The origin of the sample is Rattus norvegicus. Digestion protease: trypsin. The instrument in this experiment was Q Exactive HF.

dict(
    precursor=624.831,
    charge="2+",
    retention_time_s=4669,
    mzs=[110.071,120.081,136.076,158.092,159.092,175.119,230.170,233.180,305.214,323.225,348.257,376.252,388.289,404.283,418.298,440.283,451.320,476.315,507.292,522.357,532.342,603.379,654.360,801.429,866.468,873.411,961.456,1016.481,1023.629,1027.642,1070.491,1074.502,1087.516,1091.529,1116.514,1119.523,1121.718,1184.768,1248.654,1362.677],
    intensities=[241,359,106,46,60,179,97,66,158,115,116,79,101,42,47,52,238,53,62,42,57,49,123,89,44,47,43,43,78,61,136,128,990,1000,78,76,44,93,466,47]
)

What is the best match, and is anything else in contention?
[TMTpro]-AMFFC[Carbamidomethyl]LR (99%)

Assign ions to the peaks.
{"prec": 1248.654, "immonium F": 120.081, "y1": 175.119, "cleaved tag": 305.214, "b3": 654.360, "a1": 348.257, "b4": 801.429, "b1": 376.252, "b2": 507.292, "y6": 873.411, "y1-17": 158.092, "b5": 961.456}

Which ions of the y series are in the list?
y1 and y6.

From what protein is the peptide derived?
AN1-type zinc finger protein 1 (Zfand1, A6IH39), residues 180 to 186.